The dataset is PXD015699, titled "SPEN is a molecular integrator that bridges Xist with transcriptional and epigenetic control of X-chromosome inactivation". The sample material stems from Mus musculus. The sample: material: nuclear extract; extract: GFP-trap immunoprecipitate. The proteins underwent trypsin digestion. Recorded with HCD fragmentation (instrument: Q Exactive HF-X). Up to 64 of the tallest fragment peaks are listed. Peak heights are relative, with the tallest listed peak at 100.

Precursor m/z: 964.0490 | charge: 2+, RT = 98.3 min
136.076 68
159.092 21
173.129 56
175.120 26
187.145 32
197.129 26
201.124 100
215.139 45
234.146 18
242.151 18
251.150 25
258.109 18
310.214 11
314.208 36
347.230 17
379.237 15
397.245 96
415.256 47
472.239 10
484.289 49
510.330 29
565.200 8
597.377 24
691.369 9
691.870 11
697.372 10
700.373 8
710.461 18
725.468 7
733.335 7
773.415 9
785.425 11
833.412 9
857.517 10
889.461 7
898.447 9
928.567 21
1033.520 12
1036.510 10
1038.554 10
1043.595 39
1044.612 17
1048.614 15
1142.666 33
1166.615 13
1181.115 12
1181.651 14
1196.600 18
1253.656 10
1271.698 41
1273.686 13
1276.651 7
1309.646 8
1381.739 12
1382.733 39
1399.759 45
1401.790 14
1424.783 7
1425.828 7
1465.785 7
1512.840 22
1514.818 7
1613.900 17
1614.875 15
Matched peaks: {"y2": 234.146, "y3": 347.230, "y4": 484.289, "y5": 597.377, "y6": 710.461, "y7": 857.517, "y8": 928.567, "y9": 1043.595, "y10": 1142.666, "y11": 1271.698, "y12": 1399.759, "y12^2": 700.373, "y13": 1512.840, "y14": 1613.900, "b2": 201.124, "b3": 314.208, "b4": 415.256, "b7": 785.425, "y12-H2O": 1381.739, "y12-NH3": 1382.733, "y12-H2O^2": 691.369, "y12-NH3^2": 691.870, "b4-H2O": 397.245, "b5-H2O": 510.330, "a2": 173.129, "int. LT-CO": 187.145, "int. LT-H2O": 197.129, "int. LT": 215.139, "int. IQ": 242.151, "int. LH": 251.150, "int. QE": 258.109, "int. TIQE": 472.239}
Peptide candidates: {"SLLTIQEVDAFLLHLSK": "99%"}
Elemental formula: C89H147N21O26; Theoretical neutral mass: 1926.0826 Da; Intensity explained: 70%; Bond coverage: 14 of 16; Taxon: Mus musculus; Precursor neutral mass: 1926.083 Da